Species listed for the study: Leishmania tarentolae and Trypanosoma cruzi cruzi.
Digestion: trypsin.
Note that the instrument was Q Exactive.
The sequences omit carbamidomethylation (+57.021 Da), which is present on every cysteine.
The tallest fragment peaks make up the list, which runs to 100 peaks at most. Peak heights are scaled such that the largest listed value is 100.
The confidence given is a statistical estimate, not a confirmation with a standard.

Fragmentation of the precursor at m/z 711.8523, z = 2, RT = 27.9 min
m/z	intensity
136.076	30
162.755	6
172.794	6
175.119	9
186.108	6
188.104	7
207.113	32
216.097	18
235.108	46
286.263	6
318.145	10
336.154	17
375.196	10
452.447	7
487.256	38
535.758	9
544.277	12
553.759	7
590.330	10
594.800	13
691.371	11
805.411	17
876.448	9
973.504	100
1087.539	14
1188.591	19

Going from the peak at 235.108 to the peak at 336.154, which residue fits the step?
Observed 101.046, residue mass 101.048, matched to threonine (T).

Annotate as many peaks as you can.
y(1) (175.12); y(3) (375.20); y(5) (590.33); y(6) (691.37); y(7) (805.41); y(8) (876.45); y(9) (973.50); y(9) 2+ (487.26); y(10) (1087.54); y(10) 2+ (544.28); y(11) (1188.59); y(11) 2+ (594.80); b(2) (235.11); b(3) (336.15); y(10)-NH3 2+ (535.76); b(3)-H2O (318.15); a(2) (207.11); internal TN-CO (188.10); internal TN (216.10); imm. Y (136.08)

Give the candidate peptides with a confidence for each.
* YATNPANTSKAER: secure

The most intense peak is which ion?
At m/z 973.504: y(9), corresponding to the last 9 residues (PANTSKAER), charge 1+.

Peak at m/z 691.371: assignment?
Assignment for m/z 691.371: y(6), i.e. the last 6 residues (TSKAER), charge 1+.